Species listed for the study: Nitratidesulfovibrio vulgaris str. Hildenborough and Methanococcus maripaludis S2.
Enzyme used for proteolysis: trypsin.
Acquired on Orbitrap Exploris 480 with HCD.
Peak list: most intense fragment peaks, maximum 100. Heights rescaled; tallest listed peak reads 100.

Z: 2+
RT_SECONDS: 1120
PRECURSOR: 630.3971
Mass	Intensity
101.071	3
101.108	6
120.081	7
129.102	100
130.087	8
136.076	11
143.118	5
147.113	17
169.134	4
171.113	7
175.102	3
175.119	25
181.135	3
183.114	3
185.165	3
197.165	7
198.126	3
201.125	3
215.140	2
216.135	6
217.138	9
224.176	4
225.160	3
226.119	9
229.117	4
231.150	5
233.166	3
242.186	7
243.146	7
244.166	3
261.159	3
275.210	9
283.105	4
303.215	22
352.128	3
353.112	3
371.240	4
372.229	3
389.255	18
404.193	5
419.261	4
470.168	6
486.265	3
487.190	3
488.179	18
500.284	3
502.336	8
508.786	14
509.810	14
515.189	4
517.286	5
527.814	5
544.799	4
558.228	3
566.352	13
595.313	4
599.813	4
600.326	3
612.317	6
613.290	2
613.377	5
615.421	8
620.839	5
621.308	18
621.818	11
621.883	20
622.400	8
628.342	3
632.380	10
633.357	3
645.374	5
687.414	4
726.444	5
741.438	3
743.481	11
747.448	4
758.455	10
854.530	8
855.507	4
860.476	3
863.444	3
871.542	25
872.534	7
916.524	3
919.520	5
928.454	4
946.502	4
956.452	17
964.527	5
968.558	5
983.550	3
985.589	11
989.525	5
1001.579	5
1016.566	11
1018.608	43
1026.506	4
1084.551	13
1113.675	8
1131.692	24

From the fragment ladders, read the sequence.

Precursor m/z = 630.3971, charge = 2+, neutral mass = 1258.780 Da.

y series | from C-terminus | start H2O + H+ (19.018):
y1 147.113: +128.095 = K
y2 275.210: +128.097 = K
y4 502.336: +227.126 = a gap that may be A + R, or L/I + N, or Q + V (this step gives no order)
y5 615.421: +113.085 = L/I
y6 743.481: +128.060 = Q
y8 1018.608: +275.127 = a gap that may be F + Q, or K + M(+15.99) (this step gives no order)
y9 1131.692: +113.084 = L/I
MH+ - last y ion: 128.09 = K

b-ion series, N-terminus onward, starting at 1.007 (a proton):
b2 242.186: +241.179 = a gap that may be K + L/I (this step gives no order)
b3 389.255: +147.069 = F
b5 645.374: +256.119 = a gap consistent with Q + Q
b6 758.455: +113.081 = L/I
b7 871.542: +113.087 = L/I
b8 985.589: +114.047 = N
b9 1113.675: +128.086 = K
From the final b ion to the full peptide (MH+, water subtracted): 128.10 = K

Between the cleavages of b 389.255 and y 743.481, by the precursor mass: 128.06 = Q

KLFQQLLNKK is the matched peptide, and its calculated mass is 1258.776 Da. Telling L from I takes more than these masses.

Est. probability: 99%
Ions assigned: y1 +K (147.11); y2 +K (275.21); y4 +LN (502.34); y5 +L (615.42); y6 +Q (743.48); y8 +FQ (1018.61); y8++ (509.81); y9 +L (1131.69); y9++ (566.35); b2 +KL (242.19); b3 +F (389.26); b5 +QQ (645.37); b6 +L (758.46); b7 +L (871.54); b8 +N (985.59); b9 +K (1113.68); y1-H2O (129.10); y1-NH3 (130.09); y6-NH3 (726.44); y8-NH3 (1001.58); b2-H2O (224.18); b2-NH3 (225.16); b3-H2O (371.24); b3-NH3 (372.23); b4-NH3 (500.28); b5-NH3 (628.34); b6-NH3 (741.44); b8-NH3 (968.56); a1 (101.11); precursor-NH3++ (621.88); int(FQQ) (404.19); Imm-Q (101.07); Imm-F (120.08)